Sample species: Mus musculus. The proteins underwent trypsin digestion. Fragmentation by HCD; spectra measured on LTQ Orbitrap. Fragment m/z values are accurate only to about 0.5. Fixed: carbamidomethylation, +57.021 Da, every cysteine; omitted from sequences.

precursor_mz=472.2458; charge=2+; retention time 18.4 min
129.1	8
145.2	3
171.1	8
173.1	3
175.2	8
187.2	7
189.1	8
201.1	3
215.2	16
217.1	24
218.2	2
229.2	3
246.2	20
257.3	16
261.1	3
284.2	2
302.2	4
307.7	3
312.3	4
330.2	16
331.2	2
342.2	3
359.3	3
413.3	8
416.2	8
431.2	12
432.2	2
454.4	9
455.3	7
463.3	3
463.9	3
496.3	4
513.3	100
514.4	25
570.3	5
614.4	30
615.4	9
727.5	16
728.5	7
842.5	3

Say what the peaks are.
m/z 513.3: y5
m/z 614.4: y6
m/z 514.4: y5 iso1
m/z 217.1: b2
m/z 727.5: y7
m/z 257.3: y5++
m/z 330.2: b3
m/z 431.2: b4
m/z 615.4: y6 iso1
m/z 189.1: a2
m/z 416.2: y4
m/z 175.2: y1
m/z 413.3: b4-H2O
m/z 728.5: y7 iso1
m/z 496.3: y5-NH3
m/z 302.2: a3
m/z 312.3: b3-H2O
m/z 842.5: y8
m/z 307.7: y6++
m/z 359.3: y3
m/z 342.2: y3-NH3
m/z 463.3: precursor-H2O++
m/z 432.2: b4 iso1

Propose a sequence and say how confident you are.
1) TDITPGPSR - very strong